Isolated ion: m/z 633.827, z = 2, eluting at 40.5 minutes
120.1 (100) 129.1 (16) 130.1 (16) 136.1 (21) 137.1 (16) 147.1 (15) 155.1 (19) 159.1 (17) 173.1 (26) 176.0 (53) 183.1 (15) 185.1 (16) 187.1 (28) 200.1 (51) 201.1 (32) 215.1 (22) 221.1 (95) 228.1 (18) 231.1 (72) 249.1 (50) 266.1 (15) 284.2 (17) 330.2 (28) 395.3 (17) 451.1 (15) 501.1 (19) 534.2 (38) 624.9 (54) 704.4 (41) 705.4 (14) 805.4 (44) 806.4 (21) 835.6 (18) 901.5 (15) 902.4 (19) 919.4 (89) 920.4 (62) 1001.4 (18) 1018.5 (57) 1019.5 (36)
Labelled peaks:
  155.1 y1+ +K[+8.0142]
  284.2 y2+ +E
  534.2 y4+ +SY
  704.4 y6+ +GI
  805.4 y7+ +T
  919.4 y8+ +N
  1018.5 y9+ +V
  249.1 b2+ +FT
  266.1 y2-H2O+
  901.5 y8-H2O+
  902.4 y8-NH3+
  1001.4 y9-NH3+
  231.1 b2-H2O+
  330.2 b3-H2O+
  221.1 a2+
  624.9 parent-H2O++
  136.1 imm Y
  705.4 y6+ iso1
  806.4 y7+ iso1
  920.4 y8+ iso1
  1019.5 y9+ iso1
Best candidate: FTVNTGISYEK[+8.0142]
Probability correct: 99%
Modifications: a heavy SILAC label on K11 | Molecular formula: C51[13C]6H87N11[15N]2O19 | Intensity explained: 62% | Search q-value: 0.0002 | Species: Saccharomyces cerevisiae | Neutral mass: 1265.639 Da | Order not shown by the fragments: F1-T2, G6-I7, S8-Y9

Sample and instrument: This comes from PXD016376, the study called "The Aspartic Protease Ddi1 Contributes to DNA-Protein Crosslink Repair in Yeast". The sample is from Saccharomyces cerevisiae. The study asks whether the conserved aspartic protease Ddi1 helps repair DNA-protein crosslinks in budding yeast. Chromatin from yeast lacking WSS1 and DDI1, complemented with either wild-type DDI1 or the protease-dead ddi1-D220A and treated with hydroxyurea, was compared by SILAC proteomics. Experimental condition: material: chromatin fraction. The protein sample was treated with trypsin for digestion. Peptides were fragmented with HCD and the spectra were recorded on Orbitrap Fusion. Fragment tolerance: 0.5 m/z.